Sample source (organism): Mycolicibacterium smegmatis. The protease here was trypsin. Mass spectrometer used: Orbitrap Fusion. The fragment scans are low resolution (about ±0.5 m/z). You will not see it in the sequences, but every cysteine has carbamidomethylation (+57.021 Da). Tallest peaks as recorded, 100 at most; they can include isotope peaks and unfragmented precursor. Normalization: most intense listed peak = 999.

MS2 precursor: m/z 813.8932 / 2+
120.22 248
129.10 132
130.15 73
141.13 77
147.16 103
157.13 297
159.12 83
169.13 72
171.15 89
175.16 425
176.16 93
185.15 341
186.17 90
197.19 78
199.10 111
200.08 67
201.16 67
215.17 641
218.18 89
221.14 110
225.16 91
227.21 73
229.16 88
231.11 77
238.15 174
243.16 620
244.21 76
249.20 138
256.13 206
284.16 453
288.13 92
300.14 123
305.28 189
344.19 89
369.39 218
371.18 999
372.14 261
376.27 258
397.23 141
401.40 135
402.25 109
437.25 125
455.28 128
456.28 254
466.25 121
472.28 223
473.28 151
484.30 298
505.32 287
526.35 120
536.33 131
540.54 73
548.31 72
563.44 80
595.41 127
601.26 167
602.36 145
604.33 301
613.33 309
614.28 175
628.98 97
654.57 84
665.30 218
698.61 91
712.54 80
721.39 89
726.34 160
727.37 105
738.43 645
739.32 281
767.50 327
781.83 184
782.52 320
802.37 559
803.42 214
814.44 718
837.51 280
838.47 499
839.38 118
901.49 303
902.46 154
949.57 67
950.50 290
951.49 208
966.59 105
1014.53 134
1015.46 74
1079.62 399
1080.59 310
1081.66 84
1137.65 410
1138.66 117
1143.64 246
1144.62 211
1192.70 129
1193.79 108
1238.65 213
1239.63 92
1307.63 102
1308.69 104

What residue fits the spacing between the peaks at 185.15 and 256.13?
Taking the difference yields 70.98, in agreement with alanine (A), residue mass 71.04.

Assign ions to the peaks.
y1 +R: 175.16
y3 +M[Oxidation]D: 437.25
y4 +V: 536.33
y5 +E: 665.30
y6 +H: 802.37
y7 +V: 901.49
y8 +L: 1014.53
y9 +E: 1143.64
y10 2+ +I: 628.98
b2 +SP: 185.15
b3 +A: 256.13
b4 +D: 371.18
b5 +I: 484.30
b6 +E: 613.33
b7 +L: 726.34
y9-H2O 2+: 563.44
y10-H2O: 1238.65
b3-H2O: 238.15
b5-H2O: 466.25
b6-H2O: 595.41
a5: 456.28
a2 or y1-H2O: 157.13
b4 iso1: 372.14
y6 iso1: 803.42
y7 iso1: 902.46
y8 iso1: 1015.46
y9 iso1: 1144.62

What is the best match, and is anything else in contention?
SPADIELVHEVM[Oxidation]DR
ID confidence: very strong